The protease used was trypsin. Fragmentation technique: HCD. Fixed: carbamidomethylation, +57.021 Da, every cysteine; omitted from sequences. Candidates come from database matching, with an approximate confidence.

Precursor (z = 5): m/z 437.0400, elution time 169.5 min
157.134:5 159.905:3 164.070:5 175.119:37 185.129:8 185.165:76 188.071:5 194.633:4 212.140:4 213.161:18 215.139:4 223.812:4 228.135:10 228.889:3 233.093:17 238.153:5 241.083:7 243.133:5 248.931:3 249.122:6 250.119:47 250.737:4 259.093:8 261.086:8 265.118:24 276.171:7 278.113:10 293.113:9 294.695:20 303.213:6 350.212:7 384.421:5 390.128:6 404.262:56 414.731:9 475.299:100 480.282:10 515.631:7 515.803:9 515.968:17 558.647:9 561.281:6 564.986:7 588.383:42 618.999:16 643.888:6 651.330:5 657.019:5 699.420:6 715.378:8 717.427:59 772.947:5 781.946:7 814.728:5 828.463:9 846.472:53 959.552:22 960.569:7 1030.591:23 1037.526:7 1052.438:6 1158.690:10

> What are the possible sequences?
VINYEEFKKALEELATKR
Match probability: 0.90

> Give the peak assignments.
y1 = 175.119, y2 = 303.213, y3 = 404.262, y4 = 475.299, y4^2 = 238.153, y5 = 588.383, y5^2 = 294.695, y6 = 717.427, y7 = 846.472, y8 = 959.552, y8^2 = 480.282, y9 = 1030.591, y9^2 = 515.803, y10 = 1158.690, y11^2 = 643.888, y13^2 = 781.946, y15^3 = 618.999, y16^3 = 657.019, b2 = 213.161, y6-18 = 699.420, y6-18^2 = 350.212, y7-18 = 828.463, y7-18^2 = 414.731, y13-18^2 = 772.947, a2 = 185.165, internal-AL-28 = 157.134, internal-AL = 185.129, internal-LE-28 = 215.139, internal-IN = 228.135, internal-EE-18 = 241.083, internal-LE = 243.133, internal-NY-28 = 250.119, internal-EE = 259.093, internal-YE-28 = 265.118, internal-FK = 276.171, internal-NY = 278.113, internal-YE = 293.113